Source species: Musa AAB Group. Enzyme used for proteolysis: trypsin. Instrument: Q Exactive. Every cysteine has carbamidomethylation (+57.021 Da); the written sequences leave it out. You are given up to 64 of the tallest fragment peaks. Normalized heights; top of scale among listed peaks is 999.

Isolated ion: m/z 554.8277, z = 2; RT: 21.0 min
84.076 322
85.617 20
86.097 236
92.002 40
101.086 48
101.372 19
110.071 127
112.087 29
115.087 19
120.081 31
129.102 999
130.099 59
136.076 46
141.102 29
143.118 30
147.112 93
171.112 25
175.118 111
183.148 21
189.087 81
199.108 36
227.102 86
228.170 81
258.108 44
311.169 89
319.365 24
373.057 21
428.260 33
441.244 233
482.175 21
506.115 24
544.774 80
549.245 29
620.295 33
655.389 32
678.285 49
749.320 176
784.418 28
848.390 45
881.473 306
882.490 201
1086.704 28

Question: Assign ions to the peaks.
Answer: 175.118: y_1 +R | 428.260: y_4 +PGV | 655.389: y_6 +VQ | 784.418: y_7 +E | 881.473: y_8 +P | 441.244: y_8^2+ | 228.170: b_2 +KV | 112.087: imm R-17

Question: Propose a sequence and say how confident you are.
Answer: KVPEVQPGVR 99%
Another precursor seems to contribute: EGAVAEENMR [z=2] - 258.108: b_3 | 549.245: y_4 | 678.285: y_5 | 749.320: y_6 | 848.390: y_7